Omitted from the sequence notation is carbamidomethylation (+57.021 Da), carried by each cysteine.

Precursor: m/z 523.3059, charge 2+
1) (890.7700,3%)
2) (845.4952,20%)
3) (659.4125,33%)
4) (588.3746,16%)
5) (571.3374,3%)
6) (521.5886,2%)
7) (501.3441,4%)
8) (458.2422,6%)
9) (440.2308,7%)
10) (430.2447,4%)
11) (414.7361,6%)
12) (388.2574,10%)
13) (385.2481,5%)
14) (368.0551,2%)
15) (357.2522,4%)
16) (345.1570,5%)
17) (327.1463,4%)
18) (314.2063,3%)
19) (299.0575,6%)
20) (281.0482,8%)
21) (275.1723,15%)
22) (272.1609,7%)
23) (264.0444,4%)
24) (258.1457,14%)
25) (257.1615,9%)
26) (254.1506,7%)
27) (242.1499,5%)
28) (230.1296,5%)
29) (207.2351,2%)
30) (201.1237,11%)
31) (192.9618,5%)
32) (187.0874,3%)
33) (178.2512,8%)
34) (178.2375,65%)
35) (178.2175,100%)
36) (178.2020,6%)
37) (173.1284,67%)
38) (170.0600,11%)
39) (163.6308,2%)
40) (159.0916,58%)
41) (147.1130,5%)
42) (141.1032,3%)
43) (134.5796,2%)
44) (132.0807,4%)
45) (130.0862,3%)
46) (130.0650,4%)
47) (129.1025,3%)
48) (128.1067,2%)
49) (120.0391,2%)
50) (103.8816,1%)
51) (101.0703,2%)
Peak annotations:
147.1130 → y1 +K
275.1723 → y2 +Q
388.2574 → y3 +I
501.3441 → y4 +L
588.3746 → y5 +S
659.4125 → y6 +A
845.4952 → y7 +W
201.1237 → b2 +SL
458.2422 → b4 +WA
129.1025 → y1-H2O
130.0862 → y1-NH3
257.1615 → y2-H2O
258.1457 → y2-NH3
414.7361 → y7-NH3^2+
440.2308 → b4-H2O
173.1284 → a2
430.2447 → a4
242.1499 → IQ internal
254.1506 → ASL-H2O internal
272.1609 → ASL internal
314.2063 → SLI internal
327.1463 → WAS-H2O internal
345.1570 → WAS internal
385.2481 → ASLI internal
101.0703 → imm(Q)
159.0916 → imm(W)
Top hit: SLWASLIQK
Confidence: 0.99
Lower-ranked matches: -
PTMs: none
Precursor error: +0.4 ppm
Matched intensity: 56%
Cleavages seen: 7 of 8
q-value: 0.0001

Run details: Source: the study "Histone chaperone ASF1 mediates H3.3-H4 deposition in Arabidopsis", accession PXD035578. Sample organism: Arabidopsis thaliana. The sample: strain: Col-0; method: IP-MS, 140 min gradient, Orbitrap. The protease here was trypsin. Frag. method: HCD.